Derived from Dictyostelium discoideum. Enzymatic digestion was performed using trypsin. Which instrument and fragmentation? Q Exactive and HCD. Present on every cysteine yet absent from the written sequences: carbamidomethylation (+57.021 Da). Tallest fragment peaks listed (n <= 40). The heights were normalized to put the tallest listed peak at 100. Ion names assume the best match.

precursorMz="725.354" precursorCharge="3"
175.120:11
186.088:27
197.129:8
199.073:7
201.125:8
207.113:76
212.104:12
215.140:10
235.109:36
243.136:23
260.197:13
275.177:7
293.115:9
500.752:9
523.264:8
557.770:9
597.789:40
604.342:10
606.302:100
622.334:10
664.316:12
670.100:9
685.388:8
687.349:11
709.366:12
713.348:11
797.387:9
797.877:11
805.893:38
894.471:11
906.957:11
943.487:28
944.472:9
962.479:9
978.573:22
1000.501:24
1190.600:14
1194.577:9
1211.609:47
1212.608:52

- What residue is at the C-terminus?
  Arginine, i.e. R.

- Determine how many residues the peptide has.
  The peptide is 20 residues long.

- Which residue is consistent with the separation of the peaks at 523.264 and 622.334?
  The gap equals 99.070 and corresponds to valine (V), which has a residue mass of 99.068.

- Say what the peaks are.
  y1 = 175.12; internal-GQ = 186.09; internal-SL = 201.13; a2 = 207.11; internal-PN = 212.10; b2 = 235.11; internal-YE = 293.12; y9 2+ = 500.75; y4 = 523.26; y10 2+ = 557.77; y11-NH3 2+ = 597.79; y11 2+ = 606.30; y5 = 622.33; y6 = 709.37; y13 2+ = 713.35; y15-NH3 2+ = 797.39; y15 2+ = 805.89; y8 = 943.49; y9 = 1000.50; y11-NH3 = 1194.58; y11 = 1211.61; y11 isotope = 1212.61

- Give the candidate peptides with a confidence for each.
  AYESLGQVDPNGPHSVYNAR - 0.99

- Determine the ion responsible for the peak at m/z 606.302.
  At m/z 606.302 the ion is y11 2+, which denotes the last 11 residues (PNGPHSVYNAR), charge 2+.